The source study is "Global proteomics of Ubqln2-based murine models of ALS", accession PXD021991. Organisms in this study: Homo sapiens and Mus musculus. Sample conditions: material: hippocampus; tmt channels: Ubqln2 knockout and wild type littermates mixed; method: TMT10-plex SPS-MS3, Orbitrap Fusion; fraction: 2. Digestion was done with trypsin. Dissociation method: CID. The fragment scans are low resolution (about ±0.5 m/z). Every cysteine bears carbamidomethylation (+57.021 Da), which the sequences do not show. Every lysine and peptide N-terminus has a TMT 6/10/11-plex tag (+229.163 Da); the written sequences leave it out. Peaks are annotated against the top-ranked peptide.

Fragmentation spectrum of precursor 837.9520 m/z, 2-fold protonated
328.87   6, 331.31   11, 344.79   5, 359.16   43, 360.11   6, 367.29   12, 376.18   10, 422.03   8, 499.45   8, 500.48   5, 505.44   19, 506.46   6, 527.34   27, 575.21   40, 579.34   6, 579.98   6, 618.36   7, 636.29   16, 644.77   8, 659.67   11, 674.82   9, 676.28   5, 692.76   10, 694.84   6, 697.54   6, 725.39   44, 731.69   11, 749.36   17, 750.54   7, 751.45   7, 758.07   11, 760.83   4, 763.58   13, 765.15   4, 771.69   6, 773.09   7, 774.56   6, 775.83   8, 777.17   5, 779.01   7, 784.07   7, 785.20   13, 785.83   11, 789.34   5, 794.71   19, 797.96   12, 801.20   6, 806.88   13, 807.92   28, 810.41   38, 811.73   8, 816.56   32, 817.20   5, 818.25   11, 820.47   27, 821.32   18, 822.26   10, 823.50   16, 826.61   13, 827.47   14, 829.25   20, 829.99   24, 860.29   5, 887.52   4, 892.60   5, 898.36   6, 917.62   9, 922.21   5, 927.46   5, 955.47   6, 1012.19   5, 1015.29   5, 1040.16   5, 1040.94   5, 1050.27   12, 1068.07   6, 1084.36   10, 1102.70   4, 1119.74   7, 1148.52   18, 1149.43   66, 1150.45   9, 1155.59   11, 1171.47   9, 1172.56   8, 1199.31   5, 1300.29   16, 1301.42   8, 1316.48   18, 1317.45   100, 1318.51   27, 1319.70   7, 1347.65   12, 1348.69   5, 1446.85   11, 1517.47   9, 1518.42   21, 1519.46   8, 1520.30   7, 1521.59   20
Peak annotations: {"376.18": "y1+", "636.29": "y3+", "749.36": "y4+", "820.47": "y5+", "1148.52": "y8+", "575.21": "y8++", "359.16": "b1+", "527.34": "b3+", "618.36": "y3-H2O+", "331.31": "a1+", "360.11": "b1+ isotope", "750.54": "y4+ isotope", "821.32": "y5+ isotope"}
Proposed sequence: EPAPCAALMEK
Probability: 99%
Modifications: only the fixed ones | Molecular formula: C67[13C]8H125N15[15N]2O21S2 | Calculated monoisotopic mass: 1673.8886 Da | Mass error: +0.5 ppm | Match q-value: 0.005 | Protein: Protein HGH1 homolog (Hgh1, Q8C3I8) | Protein positions: 141-151 | Organism: Mus musculus | Precursor neutral mass: 1673.889 Da | Stretches of unproven order: P2-A3, P4-A6, M9-E10